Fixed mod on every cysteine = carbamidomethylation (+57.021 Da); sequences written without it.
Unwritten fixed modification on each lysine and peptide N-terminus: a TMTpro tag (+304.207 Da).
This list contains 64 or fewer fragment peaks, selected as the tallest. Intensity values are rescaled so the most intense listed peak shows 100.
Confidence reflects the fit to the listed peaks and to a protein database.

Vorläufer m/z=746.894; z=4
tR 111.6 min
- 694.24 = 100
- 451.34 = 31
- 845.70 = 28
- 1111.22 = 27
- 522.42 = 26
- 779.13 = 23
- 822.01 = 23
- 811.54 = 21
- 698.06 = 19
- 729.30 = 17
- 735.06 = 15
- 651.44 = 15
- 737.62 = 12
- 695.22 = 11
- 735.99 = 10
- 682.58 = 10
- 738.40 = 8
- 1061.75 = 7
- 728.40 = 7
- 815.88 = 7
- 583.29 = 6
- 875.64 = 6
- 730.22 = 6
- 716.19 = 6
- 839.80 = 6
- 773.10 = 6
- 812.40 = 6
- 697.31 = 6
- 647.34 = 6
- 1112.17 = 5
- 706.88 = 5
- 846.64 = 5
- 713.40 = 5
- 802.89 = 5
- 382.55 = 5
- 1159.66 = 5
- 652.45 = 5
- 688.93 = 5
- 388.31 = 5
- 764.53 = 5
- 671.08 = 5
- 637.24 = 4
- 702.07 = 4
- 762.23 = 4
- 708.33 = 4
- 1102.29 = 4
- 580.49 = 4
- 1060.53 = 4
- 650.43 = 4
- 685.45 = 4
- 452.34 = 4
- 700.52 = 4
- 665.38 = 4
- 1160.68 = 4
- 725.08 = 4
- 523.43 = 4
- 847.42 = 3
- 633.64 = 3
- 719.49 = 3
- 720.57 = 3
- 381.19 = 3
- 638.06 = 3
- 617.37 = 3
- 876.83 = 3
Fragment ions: {"451.34": "y1 +K", "522.42": "y2 +A", "651.44": "y3 +E", "764.53": "y4 +L", "682.58": "y9++", "650.43": "b3 +MTL", "698.06": "b9++", "811.54": "b11++ +QV", "1111.22": "b16++", "452.34": "y1 isotope", "523.43": "y2 isotope", "652.45": "y3 isotope"}
Peptide: MTLEEQEQTQVEQDQVLEAK, probability 90%
Modifications: only the fixed ones | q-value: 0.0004 | Organism: Homo sapiens | Observed mass: 2983.547 Da

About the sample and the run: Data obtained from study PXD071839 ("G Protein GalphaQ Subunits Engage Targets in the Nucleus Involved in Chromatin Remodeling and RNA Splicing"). The sample was sourced from Homo sapiens. Experimental condition: strain: HEK293A; material: cells; extract: streptavidin pulldown of biotinylated proteins; multiplexed conditions: Galphaq(Q209L)-TurboID, Galphaq(wild type)-TurboID, TurboID-CaaX control. Enzyme: trypsin. Measured on Orbitrap Fusion (CID). Fragments were measured at unit resolution, so match them within 0.5 m/z.